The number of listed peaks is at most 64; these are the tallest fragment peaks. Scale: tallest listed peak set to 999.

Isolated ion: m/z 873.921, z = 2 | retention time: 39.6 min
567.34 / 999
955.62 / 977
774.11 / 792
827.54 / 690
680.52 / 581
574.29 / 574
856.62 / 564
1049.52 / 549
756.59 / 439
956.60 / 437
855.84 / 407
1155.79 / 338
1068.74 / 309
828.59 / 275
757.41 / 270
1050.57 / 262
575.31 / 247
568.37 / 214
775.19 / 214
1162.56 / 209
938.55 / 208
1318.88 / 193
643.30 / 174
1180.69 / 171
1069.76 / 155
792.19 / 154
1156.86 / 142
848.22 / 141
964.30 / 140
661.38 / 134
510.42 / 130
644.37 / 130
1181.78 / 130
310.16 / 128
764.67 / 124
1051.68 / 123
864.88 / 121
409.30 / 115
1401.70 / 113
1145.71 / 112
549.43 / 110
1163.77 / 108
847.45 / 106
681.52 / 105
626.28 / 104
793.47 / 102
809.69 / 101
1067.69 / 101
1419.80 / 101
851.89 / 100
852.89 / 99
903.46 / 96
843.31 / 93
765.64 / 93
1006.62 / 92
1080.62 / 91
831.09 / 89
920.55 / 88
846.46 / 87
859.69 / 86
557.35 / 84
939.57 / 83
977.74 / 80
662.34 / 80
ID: EAGGNM(diox)SIQFLGTVYK
Estimated confidence: strong, 85%
Molecular formula: C76H119N19O26S
Share of listed intensity explained: 62%
Bond coverage: 12 of 15
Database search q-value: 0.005
Protein: Propionyl-CoA carboxylase alpha chain, mitochondrial (PCCA, P05165)
Location: 620-635
Measured neutral mass: 1745.827 Da
Residues whose order the peaks leave open: G3-N5, Y15-K16
Interpreted peaks: 310.16 y(2); 409.30 y(3); 510.42 y(4); 549.43 y(5)-H2O; 567.34 y(5); 568.37 y(5) isotope; 574.29 b(6)-H2O; 661.38 b(7)-H2O; 680.52 y(6); 681.52 y(6) isotope; 774.11 y(14)(2+); 809.69 y(15)(2+); 827.54 y(7); 828.59 y(7) isotope; 903.46 b(9)-NH3; 920.55 b(9); 955.62 y(8); 956.60 y(8) isotope; 1049.52 b(10)-H2O; 1067.69 b(10); 1068.74 y(9); 1069.76 y(9) isotope; 1155.79 y(10); 1156.86 y(10) isotope; 1162.56 b(11)-H2O; 1180.69 b(11); 1181.78 b(11) isotope; 1318.88 y(11); 1419.80 b(14)-H2O

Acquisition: Sample: Homo sapiens. Protease for the digest: trypsin. Fragment tolerance: 0.5 m/z.